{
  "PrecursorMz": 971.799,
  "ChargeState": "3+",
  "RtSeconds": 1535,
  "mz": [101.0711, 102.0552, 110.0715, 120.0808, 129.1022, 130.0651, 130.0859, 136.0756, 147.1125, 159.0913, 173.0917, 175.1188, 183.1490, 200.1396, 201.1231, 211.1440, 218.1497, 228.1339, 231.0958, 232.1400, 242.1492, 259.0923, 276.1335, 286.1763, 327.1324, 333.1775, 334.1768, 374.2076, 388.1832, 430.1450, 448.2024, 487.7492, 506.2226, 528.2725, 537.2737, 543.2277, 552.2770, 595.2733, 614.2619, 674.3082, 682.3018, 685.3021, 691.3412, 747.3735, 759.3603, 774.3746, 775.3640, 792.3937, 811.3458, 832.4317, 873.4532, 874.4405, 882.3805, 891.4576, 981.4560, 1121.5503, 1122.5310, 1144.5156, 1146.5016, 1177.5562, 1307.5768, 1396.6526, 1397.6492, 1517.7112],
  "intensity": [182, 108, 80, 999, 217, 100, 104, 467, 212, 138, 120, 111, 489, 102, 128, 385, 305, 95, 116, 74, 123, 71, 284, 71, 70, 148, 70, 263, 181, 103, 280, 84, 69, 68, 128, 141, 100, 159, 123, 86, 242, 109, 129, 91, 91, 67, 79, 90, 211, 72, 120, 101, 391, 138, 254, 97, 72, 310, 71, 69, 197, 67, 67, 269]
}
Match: TAIQNYTVTEFQPLYYVAESFN(deam)DAK
Certainty: 99%
Modifications: deamidation on N22; Elemental formula: C134H193N29O44; Matched intensity: 82%; From protein: Phenylalanine-4-hydroxylase (PAH, P00439); Neutral mass: 2912.375 Da
Explained peaks: [(147.1125, "y_1 +K"), (218.1497, "y_2 +A"), (333.1775, "y_3 +D"), (448.2024, "y_4 +N(deam)"), (595.2733, "y_5 +F"), (682.3018, "y_6 +S"), (811.3458, "y_7 +E"), (882.3805, "y_8 +A"), (981.4560, "y_9 +V"), (1144.5156, "y_10 +Y"), (1307.5768, "y_11 +Y"), (1517.7112, "y_13 +PL"), (759.3603, "y_13^2+"), (173.0917, "b_2 +TA"), (286.1763, "b_3 +I"), (528.2725, "b_5 +QN"), (691.3412, "b_6 +Y"), (792.3937, "b_7 +T"), (891.4576, "b_8 +V"), (1121.5503, "b_10 +TE"), (129.1022, "y_1-H2O"), (130.0859, "y_1-NH3"), (200.1396, "y_2-H2O"), (201.1231, "y_2-NH3"), (1397.6492, "y_24-H2O^2+"), (674.3082, "b_6-NH3"), (774.3746, "b_7-H2O"), (775.3640, "b_7-NH3"), (873.4532, "b_8-H2O"), (874.4405, "b_8-NH3"), (183.1490, "int PL-CO"), (211.1440, "int PL"), (231.0958, "int TE"), (242.1492, "int IQ"), (276.1335, "int FQ"), (327.1324, "int YY"), (334.1768, "int YVA"), (374.2076, "int PLY"), (506.2226, "int TEFQ"), (537.2737, "int PLYY"), (101.0711, "Imm-Q"), (102.0552, "Imm-E"), (120.0808, "Imm-F"), (136.0756, "Imm-Y")]

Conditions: The sample was sourced from Homo sapiens. The study asks how cell context and receptor type shape phosphorylation dynamics of the MEK/ERK module after hepatocyte growth factor or interleukin-6 stimulation. Primary hepatocytes are compared with the HaCaT cell line, combining quantitative mass spectrometry of ERK phospho-forms with dynamic modelling. The approach is also applied to human hepatocellular carcinoma samples. Protease: trypsin. Which fragmentation method? HCD.